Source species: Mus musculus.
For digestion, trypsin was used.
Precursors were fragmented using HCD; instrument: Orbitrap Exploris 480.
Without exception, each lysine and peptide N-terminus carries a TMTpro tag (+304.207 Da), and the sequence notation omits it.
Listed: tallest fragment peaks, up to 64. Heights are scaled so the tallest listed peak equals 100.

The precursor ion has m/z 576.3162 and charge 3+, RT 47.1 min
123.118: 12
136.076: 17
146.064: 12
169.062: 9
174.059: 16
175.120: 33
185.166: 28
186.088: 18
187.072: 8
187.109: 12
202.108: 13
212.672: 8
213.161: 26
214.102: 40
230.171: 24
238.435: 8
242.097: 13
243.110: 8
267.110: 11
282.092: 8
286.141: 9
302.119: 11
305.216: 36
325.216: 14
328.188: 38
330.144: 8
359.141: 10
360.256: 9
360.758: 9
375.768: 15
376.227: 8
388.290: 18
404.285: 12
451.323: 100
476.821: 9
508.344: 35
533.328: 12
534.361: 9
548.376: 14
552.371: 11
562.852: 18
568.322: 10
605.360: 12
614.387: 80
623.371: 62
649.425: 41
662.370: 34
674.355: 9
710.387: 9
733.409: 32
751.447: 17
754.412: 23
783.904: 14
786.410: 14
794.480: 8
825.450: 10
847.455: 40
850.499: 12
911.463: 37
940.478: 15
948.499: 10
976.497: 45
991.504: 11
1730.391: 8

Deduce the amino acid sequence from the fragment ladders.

The precursor m/z of 576.3162 at charge 3+ translates to a neutral mass of 1725.927 Da.

y ions: C-terminus first, starting mass water plus a proton (19.018):
y1 451.323: +432.305 = K(+304.21)
y2 614.387: +163.064 = Y
y3 751.447: +137.060 = H
MH+ - last y ion: 975.49 = a gap, left open

Stepping through the b ions from the N-terminus, beginning from a proton (1.007):
b1 404.285: +403.278 = V with the terminal +304.21
b2 533.328: +129.043 = E
b3 662.370: +129.042 = E
b4 733.409: +71.039 = A
b5 847.455: +114.046 = N
b6 976.497: +129.042 = E
MH+ minus water minus the last b ion: 732.43 = a gap, left open

Spectrum assigned to VEEANEHYK (calc. 1725.918 Da).

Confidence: 99%
Fragment matches:
- imm Y, 136.076
- intact tag, 305.216
- y3++, 376.227
- b1, 404.285
- y1, 451.323
- b2, 533.328
- y2, 614.387
- b3, 662.370
- b4, 733.409
- y3, 751.447
- b5, 847.455
- a6, 948.499
- b6, 976.497